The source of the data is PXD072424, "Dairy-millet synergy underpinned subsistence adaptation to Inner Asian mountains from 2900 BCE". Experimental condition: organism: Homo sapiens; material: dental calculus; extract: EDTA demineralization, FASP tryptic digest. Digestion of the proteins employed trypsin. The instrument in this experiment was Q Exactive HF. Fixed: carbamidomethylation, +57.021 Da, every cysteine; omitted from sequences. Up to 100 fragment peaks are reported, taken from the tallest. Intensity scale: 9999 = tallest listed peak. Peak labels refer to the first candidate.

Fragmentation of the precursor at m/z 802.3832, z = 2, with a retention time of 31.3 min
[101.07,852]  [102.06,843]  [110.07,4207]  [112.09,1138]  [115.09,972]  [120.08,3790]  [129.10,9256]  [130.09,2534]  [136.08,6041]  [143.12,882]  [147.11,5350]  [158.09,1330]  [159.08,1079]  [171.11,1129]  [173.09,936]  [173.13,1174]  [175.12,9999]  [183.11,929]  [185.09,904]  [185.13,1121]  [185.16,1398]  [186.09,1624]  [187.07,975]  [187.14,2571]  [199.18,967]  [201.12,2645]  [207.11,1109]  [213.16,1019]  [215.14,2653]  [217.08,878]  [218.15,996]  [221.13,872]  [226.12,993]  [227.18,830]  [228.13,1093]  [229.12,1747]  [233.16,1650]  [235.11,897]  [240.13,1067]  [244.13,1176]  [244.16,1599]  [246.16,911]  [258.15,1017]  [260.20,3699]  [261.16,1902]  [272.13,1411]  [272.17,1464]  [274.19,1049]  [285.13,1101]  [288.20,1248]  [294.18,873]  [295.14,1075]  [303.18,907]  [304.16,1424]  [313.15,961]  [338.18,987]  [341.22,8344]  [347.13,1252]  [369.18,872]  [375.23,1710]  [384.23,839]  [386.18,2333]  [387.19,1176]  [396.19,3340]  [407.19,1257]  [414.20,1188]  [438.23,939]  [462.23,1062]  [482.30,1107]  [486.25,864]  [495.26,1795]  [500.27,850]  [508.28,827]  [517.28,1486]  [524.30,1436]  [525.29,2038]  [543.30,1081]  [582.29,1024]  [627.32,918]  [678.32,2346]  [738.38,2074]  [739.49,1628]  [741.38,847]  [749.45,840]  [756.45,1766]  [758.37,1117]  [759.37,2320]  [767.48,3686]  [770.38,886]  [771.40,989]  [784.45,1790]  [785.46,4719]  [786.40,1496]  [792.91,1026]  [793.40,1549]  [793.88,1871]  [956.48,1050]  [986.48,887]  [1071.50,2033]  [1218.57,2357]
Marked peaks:
175.12 → y1
627.32 → y5
956.48 → y8
1071.50 → y9
1218.57 → y10
678.32 → y11^2
386.18 → b3
158.09 → y1-NH3
221.13 → a2
102.06 → immonium E
110.07 → immonium H
112.09 → immonium R-NH3
120.08 → immonium F
Leading candidate: TFHFN(deam)TVEEVHSR
Match probability: 0.98
Precursor error: +5.7 ppm; Explained intensity: 19%; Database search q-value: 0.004; Neutral mass: 1602.752 Da